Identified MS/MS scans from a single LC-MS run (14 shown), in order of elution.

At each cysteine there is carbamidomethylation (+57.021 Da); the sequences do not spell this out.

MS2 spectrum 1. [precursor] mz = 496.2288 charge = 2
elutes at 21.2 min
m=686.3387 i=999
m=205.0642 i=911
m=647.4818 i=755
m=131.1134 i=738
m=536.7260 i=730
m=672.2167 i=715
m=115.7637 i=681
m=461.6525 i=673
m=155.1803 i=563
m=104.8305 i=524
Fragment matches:
205.0642  b2+
686.3387  y6+
Putative peptide: M[Oxidation]GTPEDVAR
How sure: good
Alternatives: none close
PTMs: oxidation on M1 | Matched intensity: 26% | Protein match: Short-chain dehydrogenase/reductase SDR (Rmet_3670, Q1LH34) | Species: Cupriavidus metallidurans | Neutral mass: 990.443 Da

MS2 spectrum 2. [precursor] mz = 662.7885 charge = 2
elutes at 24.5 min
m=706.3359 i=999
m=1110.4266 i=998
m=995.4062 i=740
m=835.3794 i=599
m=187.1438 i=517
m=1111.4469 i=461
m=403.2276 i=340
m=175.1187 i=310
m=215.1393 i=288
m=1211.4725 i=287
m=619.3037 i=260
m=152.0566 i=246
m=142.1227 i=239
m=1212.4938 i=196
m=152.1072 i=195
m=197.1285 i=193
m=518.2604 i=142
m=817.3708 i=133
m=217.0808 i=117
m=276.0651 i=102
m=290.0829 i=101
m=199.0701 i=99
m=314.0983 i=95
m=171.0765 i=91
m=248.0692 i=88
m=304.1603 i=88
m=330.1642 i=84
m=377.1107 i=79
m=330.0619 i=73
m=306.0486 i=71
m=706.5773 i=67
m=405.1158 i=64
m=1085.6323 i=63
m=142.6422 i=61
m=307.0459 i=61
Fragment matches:
175.1187  y1+
187.1438  a2+
197.1285  b2-H2O+
199.0701  int. TD-H2O
215.1393  b2+
217.0808  int. TD
248.0692  int. DC-CO
276.0651  int. DC
304.1603  y2+
330.1642  b3+
377.1107  int. TDC
403.2276  y3+
518.2604  y4+
619.3037  y5+
706.3359  y6+
817.3708  y7-H2O+
835.3794  y7+
995.4062  y8+
1110.4266  y9+
1211.4725  y10+
Putative peptide: LTDCESTDVER
How sure: firm
Alternatives: none close
PTMs: only the fixed ones | Matched intensity: 76% | Protein match: DNA topoisomerase 4 subunit B (parE, Q1LKC8) | Species: Cupriavidus metallidurans | Neutral mass: 1323.562 Da

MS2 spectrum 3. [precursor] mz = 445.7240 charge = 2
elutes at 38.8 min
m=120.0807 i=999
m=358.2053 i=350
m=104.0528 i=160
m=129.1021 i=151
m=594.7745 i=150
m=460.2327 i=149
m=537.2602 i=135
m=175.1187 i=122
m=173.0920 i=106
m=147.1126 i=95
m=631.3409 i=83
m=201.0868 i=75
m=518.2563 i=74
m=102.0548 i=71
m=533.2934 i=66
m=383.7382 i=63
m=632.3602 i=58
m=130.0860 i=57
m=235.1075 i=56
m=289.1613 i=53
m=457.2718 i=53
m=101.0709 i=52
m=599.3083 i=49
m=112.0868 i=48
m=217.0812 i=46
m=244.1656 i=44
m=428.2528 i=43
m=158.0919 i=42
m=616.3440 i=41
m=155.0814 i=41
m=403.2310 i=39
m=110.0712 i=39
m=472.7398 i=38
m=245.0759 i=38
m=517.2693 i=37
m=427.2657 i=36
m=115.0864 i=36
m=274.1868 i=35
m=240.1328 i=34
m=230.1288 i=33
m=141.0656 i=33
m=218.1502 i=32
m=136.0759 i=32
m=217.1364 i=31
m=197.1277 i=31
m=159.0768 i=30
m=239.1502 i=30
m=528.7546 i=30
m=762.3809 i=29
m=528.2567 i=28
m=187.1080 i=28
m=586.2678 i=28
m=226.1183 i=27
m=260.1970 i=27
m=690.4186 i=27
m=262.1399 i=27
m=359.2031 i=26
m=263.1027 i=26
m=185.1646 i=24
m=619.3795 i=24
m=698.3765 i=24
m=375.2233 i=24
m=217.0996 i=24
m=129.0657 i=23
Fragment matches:
101.0709  a2+
102.0548  imm(E)
104.0528  imm(M)
112.0868  imm(R-NH3)
129.0657  b2+
158.0919  y1-NH3+
175.1187  y1+
274.1868  y2+
403.2310  y3+
518.2563  y4+
631.3409  y5+
762.3809  y6+
Putative peptide: GAMLDEVR
How sure: good
Alternatives: none close
PTMs: none | Matched intensity: 17% | Protein match: RNA polymerase sigma factor FliA (fliA, Q1LH02) | Species: Cupriavidus metallidurans | Neutral mass: 889.433 Da

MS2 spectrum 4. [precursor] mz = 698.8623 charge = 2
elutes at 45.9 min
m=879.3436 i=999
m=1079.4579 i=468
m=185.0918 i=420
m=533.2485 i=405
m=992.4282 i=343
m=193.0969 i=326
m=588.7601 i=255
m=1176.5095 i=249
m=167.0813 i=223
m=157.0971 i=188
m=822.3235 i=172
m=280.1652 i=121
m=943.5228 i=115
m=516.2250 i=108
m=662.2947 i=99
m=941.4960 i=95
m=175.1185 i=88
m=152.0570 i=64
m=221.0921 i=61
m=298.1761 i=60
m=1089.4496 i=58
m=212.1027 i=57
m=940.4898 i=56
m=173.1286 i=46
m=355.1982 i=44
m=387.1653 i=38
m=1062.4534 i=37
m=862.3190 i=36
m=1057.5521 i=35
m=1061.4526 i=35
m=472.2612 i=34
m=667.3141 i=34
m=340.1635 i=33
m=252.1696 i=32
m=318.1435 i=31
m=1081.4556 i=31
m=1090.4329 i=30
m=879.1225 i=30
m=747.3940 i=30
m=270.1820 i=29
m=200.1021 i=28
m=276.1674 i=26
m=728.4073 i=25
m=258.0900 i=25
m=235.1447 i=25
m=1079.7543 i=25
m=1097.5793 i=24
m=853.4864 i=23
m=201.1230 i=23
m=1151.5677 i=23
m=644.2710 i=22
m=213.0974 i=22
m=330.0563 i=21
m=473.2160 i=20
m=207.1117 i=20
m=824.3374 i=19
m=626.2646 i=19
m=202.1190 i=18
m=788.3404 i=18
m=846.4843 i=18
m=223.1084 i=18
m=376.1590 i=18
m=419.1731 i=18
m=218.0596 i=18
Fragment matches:
175.1185  y1+
212.1027  b2+
340.1635  b3+
472.2612  y9++
533.2485  b5-H2O+
747.3940  y7+
846.4843  y8+
943.5228  y9+
1057.5521  y10+
Putative peptide: PNQNPVATADTLR
How sure: good
Alternatives: none close
PTMs: none | Matched intensity: 13% | Protein match: 3-keto-5-aminohexanoate cleavage protein (Rmet_0345, Q1LRJ5) | Species: Cupriavidus metallidurans | Neutral mass: 1395.710 Da
Another precursor seems to contribute: GYPSIGCEPCTR/2 at m/z 698.80, with b2+ 221.0921, y2+ 276.1674, b3+ 318.1435, y5+ 662.2947, y6+ 822.3235, y7+ 879.3436, y8+ 992.4282, y9+ 1079.4579, y10+ 1176.5095

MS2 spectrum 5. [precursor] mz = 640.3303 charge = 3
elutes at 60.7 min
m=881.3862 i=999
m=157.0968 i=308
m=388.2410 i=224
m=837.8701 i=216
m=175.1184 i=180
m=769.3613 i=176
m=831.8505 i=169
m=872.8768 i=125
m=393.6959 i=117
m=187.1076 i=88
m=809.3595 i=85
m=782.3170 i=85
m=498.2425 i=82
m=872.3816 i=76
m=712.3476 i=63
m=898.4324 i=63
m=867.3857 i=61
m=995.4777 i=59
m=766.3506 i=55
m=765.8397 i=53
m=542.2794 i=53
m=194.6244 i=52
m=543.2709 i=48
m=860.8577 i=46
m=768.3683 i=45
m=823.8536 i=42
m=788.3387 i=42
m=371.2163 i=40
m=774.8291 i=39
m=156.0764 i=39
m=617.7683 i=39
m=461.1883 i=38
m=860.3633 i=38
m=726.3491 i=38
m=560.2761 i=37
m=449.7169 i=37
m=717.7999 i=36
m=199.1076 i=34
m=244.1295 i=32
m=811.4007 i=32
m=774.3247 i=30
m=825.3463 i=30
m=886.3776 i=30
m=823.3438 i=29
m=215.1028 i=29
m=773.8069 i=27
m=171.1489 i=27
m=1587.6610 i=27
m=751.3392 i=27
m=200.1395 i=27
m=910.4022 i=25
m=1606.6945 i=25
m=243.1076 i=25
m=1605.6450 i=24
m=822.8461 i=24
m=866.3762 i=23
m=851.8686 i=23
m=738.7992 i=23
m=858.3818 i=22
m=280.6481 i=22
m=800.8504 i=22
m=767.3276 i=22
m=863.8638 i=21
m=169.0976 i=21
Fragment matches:
156.0764  y1+
199.1076  b2+
243.1076  y2+
449.7169  y9++
498.2425  y10++
712.3476  b7+
898.4324  y9+
995.4777  y10+
Putative peptide: TPAAELEVLPPAGGHVHSH
How sure: good
Alternatives: none close
PTMs: none | Matched intensity: 9% | Protein match: YncI copper-binding domain-containing protein (Rmet_0133, Q1LS57) | Species: Cupriavidus metallidurans | Neutral mass: 1917.969 Da

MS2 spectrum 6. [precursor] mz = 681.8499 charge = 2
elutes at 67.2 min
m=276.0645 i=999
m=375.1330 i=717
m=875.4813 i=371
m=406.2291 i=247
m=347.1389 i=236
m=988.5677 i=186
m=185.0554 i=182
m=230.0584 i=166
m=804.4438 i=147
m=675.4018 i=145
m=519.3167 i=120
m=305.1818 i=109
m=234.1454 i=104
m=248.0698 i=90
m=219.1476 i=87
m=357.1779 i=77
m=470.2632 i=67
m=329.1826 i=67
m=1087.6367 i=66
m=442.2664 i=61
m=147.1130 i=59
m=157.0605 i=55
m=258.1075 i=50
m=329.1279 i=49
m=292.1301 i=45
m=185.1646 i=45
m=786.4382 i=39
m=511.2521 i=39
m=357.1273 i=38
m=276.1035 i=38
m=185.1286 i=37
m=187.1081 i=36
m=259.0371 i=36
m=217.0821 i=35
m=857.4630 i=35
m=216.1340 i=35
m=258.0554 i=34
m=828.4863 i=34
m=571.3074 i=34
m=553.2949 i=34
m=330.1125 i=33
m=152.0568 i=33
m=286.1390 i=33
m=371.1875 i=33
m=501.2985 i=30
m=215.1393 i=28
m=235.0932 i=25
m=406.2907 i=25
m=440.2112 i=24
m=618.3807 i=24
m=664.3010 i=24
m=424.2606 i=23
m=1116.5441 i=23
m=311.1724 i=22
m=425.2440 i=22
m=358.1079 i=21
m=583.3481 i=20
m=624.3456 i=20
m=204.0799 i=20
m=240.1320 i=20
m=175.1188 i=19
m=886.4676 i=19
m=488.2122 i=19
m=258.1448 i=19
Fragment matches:
147.1130  y1+
185.1286  int. IA
215.1393  int. IT
216.1340  y2-H2O+
234.1454  y2+
248.0698  a2+
258.0554  b2-H2O+
258.1075  int. AEG
276.0645  b2+
286.1390  int. EGV
305.1818  y3+
347.1389  a3+
357.1779  int. AEGV
375.1330  b3+
406.2291  y4+
488.2122  b4+
501.2985  y5-H2O+
519.3167  y5+
618.3807  y6+
675.4018  y7+
786.4382  y8-H2O+
804.4438  y8+
857.4630  y9-H2O+
875.4813  y9+
988.5677  y10+
1087.6367  y11+
Putative peptide: CDVIAEGVITASK
How sure: firm
Alternatives: none close
PTMs: only the fixed ones | Matched intensity: 72% | Protein match: Succinate--CoA ligase [ADP-forming] subunit beta (sucC, Q1LR71) | Species: Cupriavidus metallidurans | Neutral mass: 1361.685 Da

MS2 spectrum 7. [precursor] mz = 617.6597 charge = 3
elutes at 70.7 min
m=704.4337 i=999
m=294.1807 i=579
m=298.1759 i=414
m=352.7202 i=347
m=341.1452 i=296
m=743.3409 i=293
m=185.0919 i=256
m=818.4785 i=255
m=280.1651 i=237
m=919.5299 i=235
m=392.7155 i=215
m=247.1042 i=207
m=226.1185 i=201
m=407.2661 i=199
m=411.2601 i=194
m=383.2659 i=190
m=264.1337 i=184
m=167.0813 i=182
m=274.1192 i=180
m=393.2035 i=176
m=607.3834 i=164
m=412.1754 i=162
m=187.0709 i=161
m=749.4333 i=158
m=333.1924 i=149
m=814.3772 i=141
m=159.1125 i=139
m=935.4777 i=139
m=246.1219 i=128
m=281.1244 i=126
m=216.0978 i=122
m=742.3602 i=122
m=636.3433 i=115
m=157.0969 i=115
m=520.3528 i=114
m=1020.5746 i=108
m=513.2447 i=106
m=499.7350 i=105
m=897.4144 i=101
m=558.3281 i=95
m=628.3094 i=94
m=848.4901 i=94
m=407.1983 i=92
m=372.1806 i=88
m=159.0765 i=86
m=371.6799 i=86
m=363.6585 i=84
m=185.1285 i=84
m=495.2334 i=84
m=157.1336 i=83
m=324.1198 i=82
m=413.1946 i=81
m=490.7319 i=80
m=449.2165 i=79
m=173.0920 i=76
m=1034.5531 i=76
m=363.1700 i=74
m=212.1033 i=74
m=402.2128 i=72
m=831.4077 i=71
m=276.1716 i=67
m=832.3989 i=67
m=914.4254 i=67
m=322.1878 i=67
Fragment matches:
157.0969  int. PS-CO
159.0765  int. DA-CO
167.0813  int. PS-H2O
173.0920  int. AT
185.0919  int. PS
187.0709  int. DA
212.1033  int. NP
216.0978  int. TN
226.1185  int. PQ
264.1337  a2+
274.1192  b2-H2O+
276.1716  y2-H2O+
280.1651  int. PSL-H2O
294.1807  y2+
298.1759  int. PSL
341.1452  int. PQD
352.7202  y6++
371.6799  b6-H2O++
402.2128  b3-H2O+
407.1983  b7-H2O++
407.2661  y3+
411.2601  int. PSLI
520.3528  y4+
558.3281  int. PSLIF
607.3834  y5+
628.3094  b5-NH3+
704.4337  y6+
742.3602  b6-H2O+
743.3409  b6-NH3+
814.3772  b7-NH3+
818.4785  y7+
831.4077  b7+
914.4254  b8-H2O+
919.5299  y8+
1020.5746  y9+
Putative peptide: QYKPQDATTNPSLIFK
How sure: firm
Alternatives: none close
PTMs: none | Matched intensity: 68% | Protein match: Transaldolase (tal, Q1LLK8) | Species: Cupriavidus metallidurans | Neutral mass: 1849.957 Da

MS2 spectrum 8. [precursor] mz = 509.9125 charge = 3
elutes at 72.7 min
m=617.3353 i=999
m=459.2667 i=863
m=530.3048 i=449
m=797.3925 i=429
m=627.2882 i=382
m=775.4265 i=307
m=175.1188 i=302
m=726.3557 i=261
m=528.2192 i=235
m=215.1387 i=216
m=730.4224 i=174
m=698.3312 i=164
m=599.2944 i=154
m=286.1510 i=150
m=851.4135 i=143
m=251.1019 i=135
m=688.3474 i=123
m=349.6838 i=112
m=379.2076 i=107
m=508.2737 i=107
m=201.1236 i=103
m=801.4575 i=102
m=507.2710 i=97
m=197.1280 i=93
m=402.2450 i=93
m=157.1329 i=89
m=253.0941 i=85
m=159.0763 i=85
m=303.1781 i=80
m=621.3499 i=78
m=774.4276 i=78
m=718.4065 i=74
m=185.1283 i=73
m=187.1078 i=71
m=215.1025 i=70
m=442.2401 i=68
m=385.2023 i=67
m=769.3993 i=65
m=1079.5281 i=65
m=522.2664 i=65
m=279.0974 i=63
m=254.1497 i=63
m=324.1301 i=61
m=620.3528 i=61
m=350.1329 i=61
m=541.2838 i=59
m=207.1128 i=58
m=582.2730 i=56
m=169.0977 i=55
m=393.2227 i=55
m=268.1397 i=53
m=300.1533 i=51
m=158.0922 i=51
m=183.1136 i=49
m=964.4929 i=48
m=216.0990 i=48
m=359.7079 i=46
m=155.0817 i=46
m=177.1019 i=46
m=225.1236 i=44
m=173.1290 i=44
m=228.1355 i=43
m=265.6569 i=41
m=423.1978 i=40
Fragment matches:
158.0922  y1-NH3+
175.1188  y1+
187.1078  a2+
207.1128  y3++
215.1025  b2+
541.2838  y4+
688.3474  y5+
851.4135  y6+
964.4929  y7+
1079.5281  y8+
Putative peptide: VDYADLYFQHTR
How sure: good
Alternatives: none close
PTMs: none | Matched intensity: 11% | Protein match: Peptidase (tldD, Q1LPP9) | Species: Cupriavidus metallidurans | Neutral mass: 1526.716 Da
Another precursor seems to contribute: GFAHDVVALSAGVQR/3 at m/z 509.61, with y2+ 303.1781, y3+ 402.2450, y4+ 459.2667, b5+ 528.2192, y5+ 530.3048, y6+ 617.3353, b6+ 627.2882, b7+ 726.3557, y7+ 730.4224, b8+ 797.3925, y8+ 801.4575

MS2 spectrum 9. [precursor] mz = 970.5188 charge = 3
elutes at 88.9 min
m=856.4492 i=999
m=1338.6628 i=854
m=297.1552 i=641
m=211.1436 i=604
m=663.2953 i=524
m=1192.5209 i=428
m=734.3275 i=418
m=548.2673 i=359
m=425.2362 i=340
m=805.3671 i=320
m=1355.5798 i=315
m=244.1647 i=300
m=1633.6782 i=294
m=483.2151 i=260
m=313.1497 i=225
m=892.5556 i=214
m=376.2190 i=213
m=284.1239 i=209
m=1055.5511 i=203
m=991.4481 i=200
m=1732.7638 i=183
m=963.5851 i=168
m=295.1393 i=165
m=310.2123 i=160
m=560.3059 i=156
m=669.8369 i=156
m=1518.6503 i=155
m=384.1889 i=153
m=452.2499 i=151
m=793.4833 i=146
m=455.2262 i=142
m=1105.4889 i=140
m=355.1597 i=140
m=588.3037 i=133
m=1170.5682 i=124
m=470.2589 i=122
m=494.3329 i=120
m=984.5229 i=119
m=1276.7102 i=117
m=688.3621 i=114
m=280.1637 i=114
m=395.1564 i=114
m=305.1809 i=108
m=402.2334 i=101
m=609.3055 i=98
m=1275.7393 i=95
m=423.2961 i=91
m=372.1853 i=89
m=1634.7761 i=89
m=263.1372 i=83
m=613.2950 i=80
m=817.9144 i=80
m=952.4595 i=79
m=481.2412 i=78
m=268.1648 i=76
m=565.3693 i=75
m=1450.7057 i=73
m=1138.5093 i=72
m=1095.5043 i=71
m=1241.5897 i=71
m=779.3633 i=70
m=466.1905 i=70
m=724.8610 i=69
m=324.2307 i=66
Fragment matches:
244.1647  y2+
268.1648  b3+
284.1239  int. PAD
295.1393  int. PSQ-H2O
297.1552  int. QPA
313.1497  int. PSQ
355.1597  int. PADA
384.1889  int. APSQ
402.2334  y4+
423.2961  int. PLLV
452.2499  b5-H2O+
455.2262  int. PASAQ
470.2589  b5+
481.2412  int. PSQPA
494.3329  int. PLLVA
669.8369  y14++
688.3621  y7+
724.8610  y15-H2O++
793.4833  b8+
817.9144  y17++
856.4492  y9+
892.5556  b9+
963.5851  b10+
984.5229  y10+
1055.5511  y11+
1170.5682  y12+
1241.5897  y13+
1275.7393  b13+
1338.6628  y14+
Putative peptide: APVTTPLLVAPSQPAQPADAQPASAQSAPK
How sure: firm
Alternatives: none close
PTMs: none | Matched intensity: 48% | Protein match: Uncharacterized protein (Rmet_2491, Q1LKF8) | Species: Cupriavidus metallidurans | Neutral mass: 2908.535 Da

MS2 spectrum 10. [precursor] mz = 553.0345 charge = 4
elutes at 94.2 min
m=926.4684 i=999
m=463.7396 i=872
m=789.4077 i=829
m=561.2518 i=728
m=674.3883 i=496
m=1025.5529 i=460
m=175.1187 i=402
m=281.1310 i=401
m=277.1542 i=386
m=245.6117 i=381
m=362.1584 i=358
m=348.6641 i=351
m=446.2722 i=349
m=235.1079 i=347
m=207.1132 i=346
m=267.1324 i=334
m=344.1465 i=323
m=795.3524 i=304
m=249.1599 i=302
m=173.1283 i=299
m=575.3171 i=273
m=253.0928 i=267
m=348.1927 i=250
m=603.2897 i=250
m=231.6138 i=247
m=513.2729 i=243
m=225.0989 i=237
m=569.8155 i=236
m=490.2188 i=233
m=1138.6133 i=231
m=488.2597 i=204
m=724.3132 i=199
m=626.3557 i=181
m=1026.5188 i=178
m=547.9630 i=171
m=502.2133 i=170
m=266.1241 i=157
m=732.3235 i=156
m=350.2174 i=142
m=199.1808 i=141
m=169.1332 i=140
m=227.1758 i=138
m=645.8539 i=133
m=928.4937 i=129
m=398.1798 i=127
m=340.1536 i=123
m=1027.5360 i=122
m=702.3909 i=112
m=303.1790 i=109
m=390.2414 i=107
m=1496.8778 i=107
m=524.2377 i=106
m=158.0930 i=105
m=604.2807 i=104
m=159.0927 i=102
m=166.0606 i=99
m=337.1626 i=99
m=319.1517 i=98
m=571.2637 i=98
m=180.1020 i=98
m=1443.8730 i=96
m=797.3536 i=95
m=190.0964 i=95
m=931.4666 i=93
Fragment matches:
158.0930  y1-NH3+
175.1187  y1+
199.1808  int. LL-CO
207.1132  int. AY-CO
225.0989  b2+
227.1758  int. LL
235.1079  int. AY
245.6117  b4++
249.1599  int. YL-CO
253.0928  int. HD
266.1241  int. HQ
277.1542  int. YL
281.1310  b5++
337.1626  int. HQA
344.1465  b3-H2O+
348.1927  int. AYL
350.2174  int. LVH
362.1584  b3+
390.2414  int. YLL
398.1798  b7++
446.2722  y4+
463.7396  y8++
490.2188  b4+
513.2729  y9++
561.2518  b5+
569.8155  y10++
575.3171  y5+
626.3557  y11++
674.3883  y6+
724.3132  b6+
789.4077  y7+
795.3524  b7+
926.4684  y8+
1025.5529  y9+
1138.6133  y10+
Putative peptide: SHHQAYAYLLVHDVEGLTR
How sure: firm
Alternatives: none close
PTMs: none | Matched intensity: 73% | Protein match: Transcription-repair-coupling factor (mfd, Q1LLZ2) | Species: Cupriavidus metallidurans | Neutral mass: 2208.109 Da

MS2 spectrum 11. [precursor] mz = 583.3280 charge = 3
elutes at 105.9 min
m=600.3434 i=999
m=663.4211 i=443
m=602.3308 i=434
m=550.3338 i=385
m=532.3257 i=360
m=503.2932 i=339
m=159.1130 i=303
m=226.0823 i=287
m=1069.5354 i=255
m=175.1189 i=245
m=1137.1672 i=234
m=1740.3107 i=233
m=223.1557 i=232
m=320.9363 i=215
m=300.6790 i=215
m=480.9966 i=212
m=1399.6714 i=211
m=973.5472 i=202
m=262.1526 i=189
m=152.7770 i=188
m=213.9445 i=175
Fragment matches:
175.1189  y1+
223.1557  a2+
262.1526  y2+
300.6790  y6++
503.2932  y5+
532.3257  b5-H2O+
550.3338  b5+
600.3434  y6+
663.4211  b6+
Putative peptide: HIISVLLENEPGALSR
How sure: good
Alternatives: none close
PTMs: none | Matched intensity: 54% | Protein match: Acetolactate synthase small subunit (ilvH, Q1LPX8) | Species: Cupriavidus metallidurans | Neutral mass: 1746.962 Da

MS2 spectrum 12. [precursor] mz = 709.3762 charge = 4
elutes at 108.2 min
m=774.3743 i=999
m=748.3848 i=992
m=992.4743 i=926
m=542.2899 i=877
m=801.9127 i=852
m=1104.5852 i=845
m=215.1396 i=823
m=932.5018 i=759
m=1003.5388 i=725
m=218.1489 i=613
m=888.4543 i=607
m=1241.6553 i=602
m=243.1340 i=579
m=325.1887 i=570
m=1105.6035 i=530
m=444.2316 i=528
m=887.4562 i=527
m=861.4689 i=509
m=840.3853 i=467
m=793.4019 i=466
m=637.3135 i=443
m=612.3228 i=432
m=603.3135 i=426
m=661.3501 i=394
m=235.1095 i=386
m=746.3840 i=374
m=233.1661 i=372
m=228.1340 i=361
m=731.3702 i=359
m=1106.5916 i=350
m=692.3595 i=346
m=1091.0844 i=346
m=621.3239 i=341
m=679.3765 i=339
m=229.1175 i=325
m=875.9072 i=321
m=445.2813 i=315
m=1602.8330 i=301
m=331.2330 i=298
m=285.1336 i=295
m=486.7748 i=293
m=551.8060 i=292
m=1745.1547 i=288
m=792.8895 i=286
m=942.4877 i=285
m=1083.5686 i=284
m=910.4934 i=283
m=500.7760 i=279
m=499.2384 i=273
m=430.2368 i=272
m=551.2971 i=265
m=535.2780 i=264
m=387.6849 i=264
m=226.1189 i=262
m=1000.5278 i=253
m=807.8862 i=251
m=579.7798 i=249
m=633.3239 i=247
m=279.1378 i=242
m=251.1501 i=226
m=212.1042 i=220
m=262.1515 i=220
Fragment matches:
215.1396  int. IT
218.1489  y2+
228.1340  int. NL
251.1501  int. HL
285.1336  int. FH
331.2330  y3+
387.6849  b7-H2O++
444.2316  b8-H2O++
445.2813  y4+
500.7760  b9-H2O++
535.2780  int. IFHH
542.2899  y5-H2O+
551.2971  b10-H2O++
612.3228  y12-H2O++
621.3239  y12++
637.3135  b6-H2O+
661.3501  y6+
731.3702  y7-NH3+
748.3848  y7+
774.3743  b7-H2O+
792.8895  y15-H2O++
793.4019  y15-NH3++
801.9127  y15++
861.4689  y8+
887.4562  b8-H2O+
932.5018  y9+
1000.5278  b9-H2O+
1003.5388  y10+
1104.5852  y11+
1241.6553  y12+
1602.8330  y15+
Putative peptide: EAGIFHHLITLPTYHTAALSTDNLAK
How sure: good
Alternatives: none close
PTMs: none | Matched intensity: 58% | Protein match: Isocitrate lyase (aceA, Q1LE27) | Species: Cupriavidus metallidurans | Neutral mass: 2833.476 Da

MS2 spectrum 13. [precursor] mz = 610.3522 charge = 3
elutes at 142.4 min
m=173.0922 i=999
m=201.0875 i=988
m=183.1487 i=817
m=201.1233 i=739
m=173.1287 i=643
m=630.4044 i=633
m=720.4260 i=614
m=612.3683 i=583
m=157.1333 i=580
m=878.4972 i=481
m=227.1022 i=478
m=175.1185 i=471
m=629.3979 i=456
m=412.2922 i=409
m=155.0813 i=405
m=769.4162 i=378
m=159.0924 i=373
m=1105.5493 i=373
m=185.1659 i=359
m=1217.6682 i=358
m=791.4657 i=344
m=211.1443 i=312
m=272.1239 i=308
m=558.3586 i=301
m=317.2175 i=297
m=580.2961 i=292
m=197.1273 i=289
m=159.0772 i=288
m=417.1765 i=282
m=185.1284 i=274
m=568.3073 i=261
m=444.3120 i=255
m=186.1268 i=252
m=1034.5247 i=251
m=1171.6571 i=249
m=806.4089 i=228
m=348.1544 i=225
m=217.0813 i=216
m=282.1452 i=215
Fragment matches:
173.0922  a2+
201.0875  b2+
272.1239  b3+
348.1544  int. AFE
412.2922  int. ALKV
444.3120  y4+
612.3683  b6+
720.4260  y6+
791.4657  y7+
878.4972  y8+
1217.6682  y11+
Putative peptide: AEALKVPELSAFEALIK
How sure: good
Alternatives: none close
PTMs: none | Matched intensity: 34% | Protein match: Pyruvate dehydrogenase E1 component (aceE, Q1LP44) | Species: Cupriavidus metallidurans | Neutral mass: 1828.035 Da

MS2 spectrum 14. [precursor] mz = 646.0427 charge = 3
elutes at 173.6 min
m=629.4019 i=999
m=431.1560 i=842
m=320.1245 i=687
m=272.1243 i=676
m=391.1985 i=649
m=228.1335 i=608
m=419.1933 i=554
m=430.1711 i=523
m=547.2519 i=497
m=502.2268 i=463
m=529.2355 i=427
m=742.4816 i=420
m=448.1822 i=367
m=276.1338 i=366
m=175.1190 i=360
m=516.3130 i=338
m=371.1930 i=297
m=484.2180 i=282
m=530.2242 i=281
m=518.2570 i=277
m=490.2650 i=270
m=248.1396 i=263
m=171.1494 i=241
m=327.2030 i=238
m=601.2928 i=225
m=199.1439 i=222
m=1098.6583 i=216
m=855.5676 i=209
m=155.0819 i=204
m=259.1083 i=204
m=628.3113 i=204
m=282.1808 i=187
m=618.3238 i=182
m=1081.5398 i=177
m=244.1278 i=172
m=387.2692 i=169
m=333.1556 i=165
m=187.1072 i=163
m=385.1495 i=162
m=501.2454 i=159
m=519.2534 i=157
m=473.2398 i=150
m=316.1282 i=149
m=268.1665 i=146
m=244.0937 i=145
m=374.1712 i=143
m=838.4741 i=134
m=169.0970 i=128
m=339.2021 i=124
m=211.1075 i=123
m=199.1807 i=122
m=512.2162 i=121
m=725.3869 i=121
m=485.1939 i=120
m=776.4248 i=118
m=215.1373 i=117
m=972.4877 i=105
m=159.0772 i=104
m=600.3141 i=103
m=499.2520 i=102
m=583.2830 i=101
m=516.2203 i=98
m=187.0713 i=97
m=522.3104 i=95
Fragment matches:
155.0819  b2+
175.1190  y1+
244.0937  int. GAD
268.1665  b3+
282.1808  int. PLA
339.2021  b4+
387.2692  y3+
516.3130  y4+
629.4019  y5+
725.3869  b8+
742.4816  y6+
838.4741  b9+
855.5676  y7+
1081.5398  b12+
1098.6583  y10+
Putative peptide: GPLALGDTIGADLILEVLR
How sure: firm
Alternatives: none close
PTMs: none | Matched intensity: 23% | Protein match: 3-hydroxybutyryl-CoA dehydrogenase (paaH, Q1LPR6) | Species: Cupriavidus metallidurans | Neutral mass: 1935.106 Da

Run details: The analysed material came from Cupriavidus metallidurans CH34. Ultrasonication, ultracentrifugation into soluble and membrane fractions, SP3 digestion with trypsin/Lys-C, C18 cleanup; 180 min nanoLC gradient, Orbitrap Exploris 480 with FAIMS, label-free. Sample conditions: medium: Tris-buffered mineral salt medium with sodium gluconate. Proteins were digested with trypsin. These are HCD spectra acquired on Orbitrap Exploris 480.